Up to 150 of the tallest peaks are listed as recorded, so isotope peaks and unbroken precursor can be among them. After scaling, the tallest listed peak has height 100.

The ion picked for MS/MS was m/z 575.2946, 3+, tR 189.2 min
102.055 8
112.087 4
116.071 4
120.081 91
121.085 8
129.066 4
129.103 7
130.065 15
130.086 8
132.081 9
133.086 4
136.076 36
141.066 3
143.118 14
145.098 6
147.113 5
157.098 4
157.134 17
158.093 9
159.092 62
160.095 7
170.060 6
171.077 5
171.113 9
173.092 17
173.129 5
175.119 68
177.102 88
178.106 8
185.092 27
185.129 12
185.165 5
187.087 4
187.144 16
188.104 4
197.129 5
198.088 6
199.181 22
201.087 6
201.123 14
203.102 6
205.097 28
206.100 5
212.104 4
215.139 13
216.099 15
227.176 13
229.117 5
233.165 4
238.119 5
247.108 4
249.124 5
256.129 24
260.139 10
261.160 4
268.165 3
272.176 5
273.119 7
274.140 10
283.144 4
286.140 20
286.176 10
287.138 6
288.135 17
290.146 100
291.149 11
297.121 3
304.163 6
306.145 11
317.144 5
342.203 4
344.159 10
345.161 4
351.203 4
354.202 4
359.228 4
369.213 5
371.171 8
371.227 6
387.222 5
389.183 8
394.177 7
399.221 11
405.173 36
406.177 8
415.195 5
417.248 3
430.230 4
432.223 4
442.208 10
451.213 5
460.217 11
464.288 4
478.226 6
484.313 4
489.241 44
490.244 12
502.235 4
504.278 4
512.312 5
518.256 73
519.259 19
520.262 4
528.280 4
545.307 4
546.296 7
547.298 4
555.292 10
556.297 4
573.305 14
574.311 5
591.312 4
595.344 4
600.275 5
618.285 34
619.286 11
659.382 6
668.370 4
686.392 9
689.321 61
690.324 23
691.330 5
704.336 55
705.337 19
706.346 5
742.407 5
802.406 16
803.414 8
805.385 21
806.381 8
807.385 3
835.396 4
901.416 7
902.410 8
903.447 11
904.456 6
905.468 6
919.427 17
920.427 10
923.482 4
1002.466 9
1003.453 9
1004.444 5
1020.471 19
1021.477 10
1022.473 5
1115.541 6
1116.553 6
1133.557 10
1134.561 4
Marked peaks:
- R-NH3 immonium, 112.087
- F immonium, 120.081
- F immonium isotope, 121.085
- TA-CO internal, 145.098
- AI-CO internal, 157.134
- y1-NH3, 158.093
- W immonium, 159.092
- W immonium isotope, 160.095
- TA internal, 173.092
- y1, 175.119
- a2, 177.102
- a2 isotope, 178.106
- TT-H2O internal, 185.092
- AI internal, 185.129
- b2-H2O, 187.087
- LT-CO internal, 187.144
- TN-CO internal, 188.104
- LT-H2O internal, 197.129
- TN-H2O internal, 198.088
- IL-CO internal, 199.181
- LD-CO internal, 201.123
- TT internal, 203.102
- b2, 205.097
- b2 isotope, 206.100
- LT internal, 215.139
- TN internal, 216.099
- IL internal, 227.176
- LD internal, 229.117
- FT internal, 249.124
- TTA-H2O internal, 256.129
- TAI-H2O internal, 268.165
- y2-NH3, 273.119
- TTA internal, 274.140
- TAI internal, 286.176
- b3-H2O, 288.135
- y2, 290.146
- y2 isotope, 291.149
- b3, 306.145
- TNT internal, 317.144
- y5-NH3++, 344.159
- TTAI internal, 387.222
- b4-H2O, 389.183
- y3, 405.173
- y3 isotope, 406.177
- WLD internal, 415.195
- LTNT internal, 430.230
- y7-H2O++, 451.213
- y7++, 460.217
- b5, 478.226
- y4, 518.256
- y4 isotope, 519.259
- y4 2nd isotope, 520.262
- b6-H2O, 573.305
- b6-H2O isotope, 574.311
- b6, 591.312
- b7-H2O, 686.392
- y5, 704.336
- y5 isotope, 705.337
- y5 2nd isotope, 706.346
- y6, 805.385
- y7-H2O, 901.416
- y7, 919.427
- y7 isotope, 920.427
- y8-H2O, 1002.466
- y8-NH3, 1003.453
- y8, 1020.471
- y8 isotope, 1021.477
- y8 2nd isotope, 1022.473
- y9-H2O, 1115.541
- y9-H2O isotope, 1116.553
- y9, 1133.557
- y9 isotope, 1134.561
Best candidate: GFTTAILTNTWLDDR
Reliability: 99%
Molecular formula: C77H118N20O25
Calculated monoisotopic mass: 1722.8577 Da
Precursor mass error: +2.5 ppm
From protein: Bifunctional epoxide hydrolase 2 (EPHX2, P34913)
Residues: 116-130
Protein's organism: Homo sapiens
Measured neutral mass: 1722.862 Da
Residues the ladder does not order: G1-F2, T4-A5
Likely interfering peptide: LGDLLFYTIAEGQER/3 at m/z 575.64, with b2 171.113, b3 286.140, y2 304.163, b4 399.221, y3 432.223, y4 489.241, b5 512.312, y5 618.285, y6 689.321, y7 802.406, b8 923.482

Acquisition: Sample source (organism): Homo sapiens. Recorded for this sample: method: Q Exactive, LC-MS/MS. Cleavage enzyme: trypsin. Which fragmentation method? HCD.